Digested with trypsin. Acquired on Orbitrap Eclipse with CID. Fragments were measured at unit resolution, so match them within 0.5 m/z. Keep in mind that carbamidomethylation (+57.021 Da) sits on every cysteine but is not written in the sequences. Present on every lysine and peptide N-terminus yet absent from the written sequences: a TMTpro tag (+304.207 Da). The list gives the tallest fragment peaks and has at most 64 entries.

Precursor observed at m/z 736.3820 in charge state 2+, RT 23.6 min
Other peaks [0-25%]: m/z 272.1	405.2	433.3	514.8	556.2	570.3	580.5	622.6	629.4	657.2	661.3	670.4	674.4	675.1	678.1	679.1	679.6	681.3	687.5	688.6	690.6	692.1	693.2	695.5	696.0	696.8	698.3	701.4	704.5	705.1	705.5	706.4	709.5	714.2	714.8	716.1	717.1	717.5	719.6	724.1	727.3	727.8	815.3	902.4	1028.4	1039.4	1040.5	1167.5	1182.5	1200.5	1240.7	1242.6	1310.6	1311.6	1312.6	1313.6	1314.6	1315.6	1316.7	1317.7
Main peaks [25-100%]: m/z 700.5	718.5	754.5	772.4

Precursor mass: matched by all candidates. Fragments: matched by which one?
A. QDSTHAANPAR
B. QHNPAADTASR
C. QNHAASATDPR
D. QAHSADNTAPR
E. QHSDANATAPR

E
The matched b and y ions number 2 for A, 4 for B, 5 for C, 6 for D and 13 for E.

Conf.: very strong, 99%
Assignments:
272.1: y2
700.5: y7
815.3: y8
902.4: y9
1039.4: y10
433.3: b1
570.3: b2
657.2: b3
772.4: b4
1028.4: b7
1200.5: b9
405.2: a1
727.3: prec-H2O(2+)
701.4: y7 M+1
1040.5: y10 M+1